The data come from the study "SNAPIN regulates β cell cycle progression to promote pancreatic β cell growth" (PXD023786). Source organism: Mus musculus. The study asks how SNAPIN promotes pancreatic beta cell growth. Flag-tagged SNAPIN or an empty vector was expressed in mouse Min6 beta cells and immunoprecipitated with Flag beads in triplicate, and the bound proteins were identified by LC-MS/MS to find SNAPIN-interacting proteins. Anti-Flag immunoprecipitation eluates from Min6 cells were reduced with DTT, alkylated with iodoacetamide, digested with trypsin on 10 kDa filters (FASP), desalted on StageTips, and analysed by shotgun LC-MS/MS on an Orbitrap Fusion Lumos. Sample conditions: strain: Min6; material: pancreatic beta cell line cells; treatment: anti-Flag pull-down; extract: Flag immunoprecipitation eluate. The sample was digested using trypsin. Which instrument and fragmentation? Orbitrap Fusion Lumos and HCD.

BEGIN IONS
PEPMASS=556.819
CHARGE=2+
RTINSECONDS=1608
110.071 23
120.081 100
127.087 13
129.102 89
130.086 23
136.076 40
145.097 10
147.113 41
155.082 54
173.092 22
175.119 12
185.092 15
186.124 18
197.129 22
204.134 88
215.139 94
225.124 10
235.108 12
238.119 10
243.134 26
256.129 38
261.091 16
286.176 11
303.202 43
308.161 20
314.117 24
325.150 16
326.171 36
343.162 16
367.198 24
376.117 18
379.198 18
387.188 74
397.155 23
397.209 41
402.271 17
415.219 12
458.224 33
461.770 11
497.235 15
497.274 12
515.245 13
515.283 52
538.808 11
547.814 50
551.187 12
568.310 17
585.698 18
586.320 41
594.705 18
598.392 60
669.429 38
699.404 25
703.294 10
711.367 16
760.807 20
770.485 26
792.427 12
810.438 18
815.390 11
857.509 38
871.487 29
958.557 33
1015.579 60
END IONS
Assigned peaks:
147.113,y1 +K
204.134,y2 +G
303.202,y3 +V
402.271,y4 +V
598.392,y6 +PV
669.429,y7 +A
770.485,y8 +T
857.509,y9 +S
958.557,y10 +T
1015.579,y11 +G
155.082,b2 +PG
256.129,b3 +T
343.162,b4 +S
515.245,b6 +TA
711.367,b8 +PV
810.438,b9 +V
129.102,y1-H2O
130.086,y1-NH3
186.124,y2-H2O
286.176,y3-NH3
238.119,b3-H2O
325.150,b4-H2O
497.235,b6-H2O
792.427,b9-H2O
127.087,a2
547.814,prec-H2O^2+
145.097,TA-CO internal
173.092,TA internal
197.129,PV internal
Leading candidate: PGTSTAPVVVGK (99%)
Modifications: none; Formula: C49H85N13O16; Calculated monoisotopic mass: 1111.6237 Da; Explained intensity: 49%; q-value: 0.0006; Measured neutral mass: 1111.623 Da